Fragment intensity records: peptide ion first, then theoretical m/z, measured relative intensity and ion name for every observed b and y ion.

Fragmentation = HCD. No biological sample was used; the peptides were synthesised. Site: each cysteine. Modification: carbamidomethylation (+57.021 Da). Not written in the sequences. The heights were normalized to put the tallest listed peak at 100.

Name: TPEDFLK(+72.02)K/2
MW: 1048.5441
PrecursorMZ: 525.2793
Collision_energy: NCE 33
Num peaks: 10
147.113 58 y1
199.108 36 b2
347.229 49 y2
426.229 20 y6^2
460.313 21 y3
474.755 100 y7^2
607.381 17 y4
722.408 36 y5
851.451 57 y6
948.504 20 y7

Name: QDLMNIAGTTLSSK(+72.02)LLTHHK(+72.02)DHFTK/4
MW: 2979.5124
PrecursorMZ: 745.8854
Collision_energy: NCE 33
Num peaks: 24
147.113 25 y1
248.160 8 y2
357.177 9 b3
395.229 9 y3
532.288 22 y4
561.278 5 y8^2
608.320 6 y14^3
611.802 5 y9^2
647.315 8 y5
668.344 17 y10^2
724.886 20 y11^2
824.944 16 y12^2
847.431 8 y6
868.460 34 y13^2
911.976 100 y14^2
968.518 43 y15^2
984.490 15 y7
1019.042 26 y16^2
1098.076 26 y18^2
1121.549 15 y8
1133.595 29 y19^2
1222.596 11 y9
1335.680 7 y10
1448.765 4 y11

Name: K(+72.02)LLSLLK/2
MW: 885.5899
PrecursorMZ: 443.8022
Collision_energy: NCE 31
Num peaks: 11
147.113 80 y1
257.665 3 b4^2
260.197 27 y2
314.207 49 b2
373.281 17 y3
427.292 16 b3
460.313 1 y4
514.324 53 b4
573.397 100 y5
627.408 28 b5
740.492 4 b6

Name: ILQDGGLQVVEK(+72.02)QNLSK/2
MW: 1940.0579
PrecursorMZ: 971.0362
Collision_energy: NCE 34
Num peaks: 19
147.113 27 y1
227.175 28 b2
234.145 24 y2
347.229 26 y3
355.234 9 b3
461.272 44 y4
470.261 15 b4
584.304 24 b6
589.330 43 y5
789.446 59 y6
825.446 9 b8
918.489 69 y7
1017.557 100 y8
1116.626 73 y9
1244.684 57 y10
1357.769 20 y11
1414.790 17 y12
1471.812 31 y13
1586.838 32 y14

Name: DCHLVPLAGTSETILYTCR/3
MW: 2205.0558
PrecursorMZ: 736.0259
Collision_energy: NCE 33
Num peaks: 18
175.119 100 y1
300.134 7 y4^2
413.218 8 y6^2
418.210 3 b7^2
436.197 6 y3
482.239 15 b9^2
526.208 7 b4
599.261 18 y4
625.276 20 b5
712.345 23 y5
791.401 3 y14^2
804.409 3 b15^2
825.429 6 y6
835.413 5 b7
906.450 4 b8
926.476 8 y7
1055.519 4 y8
1142.551 4 y9

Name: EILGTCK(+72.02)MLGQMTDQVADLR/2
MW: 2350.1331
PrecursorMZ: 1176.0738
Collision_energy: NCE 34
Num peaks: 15
175.119 39 y1
243.134 13 b2
288.203 100 y2
403.230 6 y3
474.267 13 y4
573.336 5 y5
701.394 26 y6
816.421 8 y7
917.469 10 y8
1048.509 19 y9
1176.568 20 y10
1233.589 35 y11
1346.673 24 y12
1477.714 12 y13
1535.727 28 b13

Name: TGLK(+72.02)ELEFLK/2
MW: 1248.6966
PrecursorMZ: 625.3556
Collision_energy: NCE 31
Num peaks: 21
147.113 60 y1
159.076 50 b2
260.197 26 y2
272.160 18 b3
301.163 1 b5^2
407.265 36 y3
472.277 15 b4
489.779 29 y7^2
536.308 26 y4
546.321 21 y8^2
574.832 4 y9^2
601.319 8 b5
649.392 41 y5
714.403 6 b6
778.435 100 y6
843.446 10 b7
978.551 93 y7
990.514 4 b8
1091.635 16 y8
1103.598 2 b9
1148.656 11 y9

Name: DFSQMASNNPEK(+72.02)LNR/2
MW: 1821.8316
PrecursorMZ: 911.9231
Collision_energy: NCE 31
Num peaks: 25
175.119 43 y1
263.103 59 b2
289.162 34 y2
350.135 19 b3
402.246 41 y3
478.193 20 b4
528.775 2 y8^2
602.362 19 y4
609.234 19 b5
680.271 8 b6
711.304 1 b12^2
731.405 2 y5
737.359 7 y12^2
767.303 1 b7
828.457 100 y6
881.346 5 b8
942.500 22 y7
1056.543 30 y8
1092.442 1 b10
1143.575 73 y9
1214.612 89 y10
1221.484 1 b11
1345.653 34 y11
1473.711 2 y12
1560.744 5 y13

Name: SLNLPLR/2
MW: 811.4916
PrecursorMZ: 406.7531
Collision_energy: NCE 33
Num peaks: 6
175.119 45 y1
201.123 1 b2
249.674 1 y4^2
288.203 4 y2
385.256 100 y3
498.340 57 y4

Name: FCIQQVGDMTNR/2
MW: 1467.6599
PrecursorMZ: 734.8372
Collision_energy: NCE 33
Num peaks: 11
175.119 87 y1
308.106 100 b2
390.210 14 y3
421.190 22 b3
521.250 63 y4
636.277 66 y5
693.298 76 y6
792.367 51 y7
920.425 30 y8
1048.484 33 y9
1161.568 32 y10

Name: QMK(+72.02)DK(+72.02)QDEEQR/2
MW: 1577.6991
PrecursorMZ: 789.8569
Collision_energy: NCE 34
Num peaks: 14
175.119 36 y1
260.106 10 b2
303.178 36 y2
432.220 24 y3
460.222 12 b3
561.263 46 y4
575.249 6 b4
660.307 5 y9^2
676.290 59 y5
804.348 50 y6
1004.464 72 y7
1119.491 100 y8
1319.607 64 y9
1450.648 6 y10

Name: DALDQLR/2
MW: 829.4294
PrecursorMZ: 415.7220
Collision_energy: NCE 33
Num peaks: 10
175.119 33 y1
187.071 29 b2
288.203 10 y2
300.155 2 b3
322.690 1 y5^2
415.182 1 b4
416.262 73 y3
531.289 100 y4
644.373 69 y5
715.410 3 y6

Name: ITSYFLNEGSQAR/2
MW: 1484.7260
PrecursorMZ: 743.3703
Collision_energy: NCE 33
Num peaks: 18
175.119 25 y1
215.139 22 b2
246.156 6 y2
302.171 3 b3
324.159 2 y6^2
374.215 4 y3
461.247 7 y4
465.234 2 b4
511.257 5 y9^2
518.268 48 y5
612.303 5 b5
647.311 26 y6
761.354 88 y7
874.438 100 y8
1021.506 91 y9
1184.569 31 y10
1271.601 75 y11
1372.649 19 y12